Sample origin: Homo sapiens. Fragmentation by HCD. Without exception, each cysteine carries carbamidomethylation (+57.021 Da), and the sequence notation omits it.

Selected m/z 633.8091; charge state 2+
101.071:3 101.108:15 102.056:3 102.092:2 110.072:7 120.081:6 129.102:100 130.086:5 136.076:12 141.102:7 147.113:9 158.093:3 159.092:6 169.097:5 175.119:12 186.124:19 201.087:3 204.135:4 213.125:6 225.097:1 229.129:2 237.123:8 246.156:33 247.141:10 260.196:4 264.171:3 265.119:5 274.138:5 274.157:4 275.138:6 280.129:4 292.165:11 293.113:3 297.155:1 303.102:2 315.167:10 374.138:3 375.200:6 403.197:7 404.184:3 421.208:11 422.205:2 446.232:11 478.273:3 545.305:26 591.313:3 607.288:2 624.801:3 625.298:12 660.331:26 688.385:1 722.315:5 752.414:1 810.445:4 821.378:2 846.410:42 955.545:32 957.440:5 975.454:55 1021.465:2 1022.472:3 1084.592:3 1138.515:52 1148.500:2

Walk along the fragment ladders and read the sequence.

Precursor (2+) at m/z 633.8091: neutral mass 1265.604 Da.

Stepping through the y ions from the C-terminus, beginning from water plus a proton (19.018):
y1 175.119: +156.101 = R
y2 246.156: +71.037 = A
y3 375.200: +129.044 = E
y4 446.232: +71.032 = A
y5 545.305: +99.073 = V
y6 660.331: +115.026 = D
y7 846.410: +186.079 = W
y8 975.454: +129.044 = E
y9 1138.515: +163.061 = Y
Interval from the last y ion to the full peptide (MH+): 128.10 = K

b ions: N-terminus first, starting mass one proton (1.007):
b2 292.165: +291.158 = a gap that could be K + Y
b3 421.208: +129.043 = E
b4 607.288: +186.080 = W
b5 722.315: +115.027 = D
b6 821.378: +99.063 = V
b8 1021.465: +200.087 = a gap that could be A + E
Remaining mass between the last b ion and MH+ - H2O: 227.14 = a gap that could be A + R, or L/I + N, or Q + V

With a calculated mass of 1265.604 Da, KYEWDVAEAR is the matched peptide.

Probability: 99%
Fragment ions:
175.12  y1
246.16  y2
375.20  y3
446.23  y4
545.31  y5
660.33  y6
846.41  y7
975.45  y8
1138.52  y9
292.17  b2
421.21  b3
607.29  b4
722.32  b5
821.38  b6
1021.47  b8
158.09  y1-NH3
229.13  y2-NH3
957.44  y8-H2O
274.16  b2-H2O
275.14  b2-NH3
403.20  b3-H2O
404.18  b3-NH3
101.11  a1
264.17  a2
624.80  precursor-H2O++
625.30  precursor-NH3++
201.09  AE internal
265.12  YE-CO internal
293.11  YE internal
102.06  imm(E)
136.08  imm(Y)
159.09  imm(W)